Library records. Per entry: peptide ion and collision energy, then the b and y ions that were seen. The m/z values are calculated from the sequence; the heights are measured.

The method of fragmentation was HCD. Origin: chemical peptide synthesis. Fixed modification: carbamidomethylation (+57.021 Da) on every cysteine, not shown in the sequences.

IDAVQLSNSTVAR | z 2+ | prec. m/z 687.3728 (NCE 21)
* (175.1190 10) <y1>
* (229.1183 16) <b2>
* (246.1561 23) <y2>
* (300.1554 59) <b3>
* (345.2245 9) <y3>
* (399.2238 54) <b4>
* (446.2722 9) <y4>
* (488.2645 15) <y9^2>
* (527.2824 46) <b5>
* (533.3042 14) <y5>
* (537.7988 12) <y10^2>
* (573.3173 16) <y11^2>
* (630.8307 4) <y12^2>
* (640.3665 37) <b6>
* (647.3471 27) <y6>
* (727.3985 7) <b7>
* (734.3792 100) <y7>
* (841.4414 3) <b8>
* (847.4632 66) <y8>
* (928.4734 3) <b9>
* (975.5218 85) <y9>
* (1029.5211 2) <b10>
* (1074.5902 10) <y10>
* (1128.5895 4) <b11>
* (1145.6273 6) <y11>
* (1199.6266 2) <b12>
* (1260.6543 3) <y12>

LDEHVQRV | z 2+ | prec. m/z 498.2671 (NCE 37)
* (118.0863 2) <y1>
* (229.1183 23) <b2>
* (274.1874 13) <y2>
* (319.6903 61) <y5^2>
* (358.1609 2) <b3>
* (384.2116 10) <y6^2>
* (402.2459 81) <y3>
* (439.7276 4) <b7^2>
* (441.7250 22) <y7^2>
* (495.2198 13) <b4>
* (501.3144 100) <y4>
* (594.2882 7) <b5>
* (638.3733 46) <y5>
* (767.4158 27) <y6>
* (882.4428 32) <y7>

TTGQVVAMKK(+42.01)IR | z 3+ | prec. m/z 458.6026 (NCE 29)
* (203.1026 21) <b2>
* (288.2030 5) <y2>
* (293.7054 4) <y4^2>
* (359.2256 5) <y5^2>
* (394.7442 12) <y6^2>
* (444.2784 28) <y7^2>
* (458.3085 40) <y3>
* (487.2511 2) <b5>
* (493.8126 30) <y8^2>
* (557.8419 10) <y9^2>
* (586.3526 100) <y10^2>
* (636.8765 32) <y11^2>
* (717.4440 21) <y5>
* (788.4811 51) <y6>
* (887.5495 34) <y7>
* (986.6179 15) <y8>

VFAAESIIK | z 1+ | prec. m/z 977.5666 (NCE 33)
* (147.1128 23) <y1>
* (247.1441 50) <b2>
* (260.1969 42) <y2>
* (318.1812 97) <b3>
* (373.2809 30) <y3>
* (389.2183 54) <b4>
* (460.3130 100) <y4>
* (518.2609 46) <b5>
* (589.3555 33) <y5>
* (605.2930 58) <b6>
* (660.3926 32) <y6>
* (718.3770 23) <b7>
* (731.4298 31) <y7>
* (878.4982 17) <y8>

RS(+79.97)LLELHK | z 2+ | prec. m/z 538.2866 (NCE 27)
* (147.1128 57) <y1>
* (284.1717 58) <y2>
* (324.1068 21) <b2>
* (397.2558 50) <y3>
* (465.2339 95) <b7^2>
* (526.2984 12) <y4>
* (550.2749 22) <b4>
* (639.3824 6) <y5>
* (679.3174 55) <b5>
* (752.4665 13) <y6>
* (792.4016 100) <b6>
* (929.4604 42) <b7>

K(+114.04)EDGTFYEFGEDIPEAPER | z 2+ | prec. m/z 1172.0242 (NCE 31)
* (175.1190 7) <y1>
* (372.1878 11) <b2>
* (401.2143 30) <y3>
* (472.2514 26) <y4>
* (487.2147 11) <b3>
* (544.2361 3) <b4>
* (601.2940 5) <y5>
* (645.2839 8) <b5>
* (698.3468 100) <y6>
* (792.3522 12) <b6>
* (811.4308 34) <y7>
* (926.4578 12) <y8>
* (955.4156 10) <b7>
* (1055.5004 6) <y9>
* (1084.4581 10) <b8>
* (1112.5219 28) <y10>
* (1231.5266 6) <b9>
* (1259.5902 25) <y11>
* (1388.6328 20) <y12>
* (1532.6176 5) <b12>
* (1551.6962 15) <y13>
* (1645.7017 7) <b13>
* (1698.7646 8) <y14>
* (1799.8123 2) <y15>
* (1856.8337 3) <y16>
* (1971.8607 3) <y17>

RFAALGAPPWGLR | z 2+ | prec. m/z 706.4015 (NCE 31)
* (175.1190 91) <y1>
* (288.2030 8) <y2>
* (304.1768 6) <b2>
* (344.2005 7) <b7^2>
* (363.2083 6) <y6^2>
* (392.7269 13) <b8^2>
* (534.2929 6) <b10^2>
* (559.3351 19) <b5>
* (562.8036 8) <b11^2>
* (616.3566 8) <b6>
* (628.3566 5) <y5>
* (687.3937 100) <b7>
* (725.4093 37) <y6>
* (784.4464 6) <b8>
* (796.4464 10) <y7>
* (853.4679 34) <y8>
* (966.5519 12) <y9>
* (1037.5891 11) <y10>
* (1067.5785 16) <b10>
* (1108.6262 23) <y11>
* (1124.6000 20) <b11>
* (1237.6841 22) <b12>
* (1255.6946 50) <y12>

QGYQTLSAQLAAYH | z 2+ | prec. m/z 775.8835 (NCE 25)
* (156.0768 59) <y1>
* (186.0873 19) <b2>
* (319.1401 40) <y2>
* (349.1506 68) <b3>
* (390.1772 47) <y3>
* (461.2143 38) <y4>
* (477.2092 23) <b4>
* (574.2984 26) <y5>
* (578.2569 10) <b5>
* (601.8118 6) <y11^2>
* (683.3435 6) <y12^2>
* (691.3409 12) <b6>
* (702.3569 20) <y6>
* (773.3940 40) <y7>
* (778.3730 4) <b7>
* (849.4101 3) <b8>
* (860.4261 100) <y8>
* (973.5101 42) <y9>
* (977.4687 3) <b9>
* (1074.5579 49) <y10>
* (1090.5527 3) <b10>
* (1161.5898 4) <b11>
* (1202.6165 19) <y11>
* (1232.6270 4) <b12>
* (1365.6797 5) <y12>
* (1395.6903 3) <b13>
* (1422.7012 4) <y13>

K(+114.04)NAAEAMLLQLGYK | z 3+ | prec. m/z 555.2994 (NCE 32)
* (147.1128 12) <y1>
* (250.1348 1) <b4^2>
* (310.1761 12) <y2>
* (314.6561 3) <b5^2>
* (350.1747 5) <b6^2>
* (357.1881 5) <b2>
* (361.2158 4) <y6^2>
* (367.1976 31) <y3>
* (415.6949 3) <b7^2>
* (417.7578 3) <y7^2>
* (428.2252 12) <b3>
* (472.2369 3) <b8^2>
* (480.2816 40) <y4>
* (483.2781 1) <y8^2>
* (499.2623 12) <b4>
* (608.3402 43) <y5>
* (628.3049 29) <b5>
* (699.3420 74) <b6>
* (721.4243 100) <y6>
* (830.3825 58) <b7>
* (834.5084 60) <y7>
* (943.4666 18) <b8>
* (965.5488 13) <y8>
* (1036.5859 5) <y9>
* (1056.5507 3) <b9>
* (1165.6285 1) <y10>

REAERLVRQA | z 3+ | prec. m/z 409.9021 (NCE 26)
* (218.1135 13) <y2>
* (286.1510 22) <b2>
* (321.6695 72) <b5^2>
* (357.1881 45) <b3>
* (371.7378 100) <y6^2>
* (374.2146 33) <y3>
* (378.2116 33) <b6^2>
* (427.7458 92) <b7^2>
* (471.7776 64) <y8^2>
* (473.2831 63) <y4>
* (486.2307 64) <b4>
* (505.7963 76) <b8^2>
* (536.2989 51) <y9^2>
* (586.3671 87) <y5>

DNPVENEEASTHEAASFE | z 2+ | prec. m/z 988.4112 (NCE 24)
* (148.0604 7) <y1>
* (230.0771 14) <b2>
* (295.1288 30) <y2>
* (327.1299 14) <b3>
* (382.1609 15) <y3>
* (426.1983 21) <b4>
* (453.1980 12) <y4>
* (524.2351 3) <y5>
* (555.2409 15) <b5>
* (669.2839 4) <b6>
* (762.3159 3) <b14^2>
* (790.3366 6) <y7>
* (797.8344 7) <b15^2>
* (798.3264 9) <b7>
* (841.3505 8) <b16^2>
* (873.8763 100) <y16^2>
* (891.3843 7) <y8>
* (927.3690 4) <b8>
* (978.4163 18) <y9>
* (998.4061 6) <b9>
* (1049.4534 14) <y10>
* (1178.4960 11) <y11>
* (1307.5386 4) <y12>
* (1421.5815 6) <y13>
* (1550.6241 3) <y14>

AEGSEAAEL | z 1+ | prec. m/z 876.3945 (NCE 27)
* (201.0870 20) <b2>
* (345.1405 49) <b4>
* (474.1831 44) <b5>
* (545.2202 100) <b6>
* (616.2573 94) <b7>
* (745.2999 73) <b8>

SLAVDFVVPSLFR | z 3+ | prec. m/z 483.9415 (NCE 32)
* (175.1190 7) <y1>
* (201.1234 16) <b2>
* (272.1605 9) <b3>
* (310.1818 2) <y5^2>
* (322.1874 2) <y2>
* (359.7159 1) <y6^2>
* (371.2289 3) <b4>
* (435.2714 1) <y3>
* (486.2558 5) <b5>
* (522.3035 7) <y4>
* (540.2979 1) <y9^2>
* (619.3562 100) <y5>
* (633.3243 13) <b6>
* (718.4246 25) <y6>
* (732.3926 3) <b7>
* (817.4930 8) <y7>
* (964.5615 2) <y8>
* (1079.5884 3) <y9>